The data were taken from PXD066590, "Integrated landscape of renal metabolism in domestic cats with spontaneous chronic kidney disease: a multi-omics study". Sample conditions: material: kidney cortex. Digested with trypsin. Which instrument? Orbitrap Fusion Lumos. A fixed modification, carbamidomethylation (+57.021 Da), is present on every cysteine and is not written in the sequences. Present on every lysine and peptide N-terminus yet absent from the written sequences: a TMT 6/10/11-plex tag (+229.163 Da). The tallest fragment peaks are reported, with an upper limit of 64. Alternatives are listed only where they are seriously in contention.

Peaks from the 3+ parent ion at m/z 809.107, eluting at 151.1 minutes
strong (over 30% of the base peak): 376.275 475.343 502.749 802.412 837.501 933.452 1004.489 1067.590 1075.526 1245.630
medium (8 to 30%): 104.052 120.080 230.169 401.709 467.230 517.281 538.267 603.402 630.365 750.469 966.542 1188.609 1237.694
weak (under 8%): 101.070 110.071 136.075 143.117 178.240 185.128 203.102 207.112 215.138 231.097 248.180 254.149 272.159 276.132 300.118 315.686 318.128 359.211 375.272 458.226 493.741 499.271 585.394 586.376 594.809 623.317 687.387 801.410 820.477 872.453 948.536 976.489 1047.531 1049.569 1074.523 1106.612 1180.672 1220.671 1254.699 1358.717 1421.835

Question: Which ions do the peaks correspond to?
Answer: {"y1": 376.275, "y2": 475.343, "y3": 603.402, "y4": 750.469, "y5": 837.501, "y6": 966.542, "y7": 1067.590, "y8": 1180.672, "y9": 1237.694, "b1": 359.211, "b3": 517.281, "b4": 630.365, "b5": 687.387, "b6": 802.412, "b7": 933.452, "b8": 1004.489, "b9": 1075.526, "b10": 1188.609, "b11": 1245.630, "b12": 1358.717, "y3-H2O": 585.394, "y3-NH3": 586.376, "y5-NH3": 820.477, "y6-H2O": 948.536, "y9-NH3": 1220.671, "b3-H2O": 499.271, "a8": 976.489, "a9": 1047.531, "internal-AL": 185.128, "internal-TE-CO": 203.102, "internal-TI": 215.138, "internal-TE": 231.097, "internal-GTI-H2O": 254.149, "internal-GTI": 272.159, "internal-FQ": 276.132, "internal-TES-H2O": 300.118, "internal-TES": 318.128, "imm(Q)": 101.070, "imm(M)": 104.052, "imm(F)": 120.080, "whole tag": 230.169}

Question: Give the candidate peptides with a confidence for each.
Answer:
1. EGTIGDMAALGITESFQVK (0.99)

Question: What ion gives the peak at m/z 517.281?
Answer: Peak m/z 517.281 -> b3: the first 3 residues (EGT), charge 1+.

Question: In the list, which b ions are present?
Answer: b1, b3, b4, b5, b6, b7, b8, b9, b10, b11 and b12.

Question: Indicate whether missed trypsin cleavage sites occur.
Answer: None present.

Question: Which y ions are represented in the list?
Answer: y1, y2, y3, y4, y5, y6, y7, y8 and y9.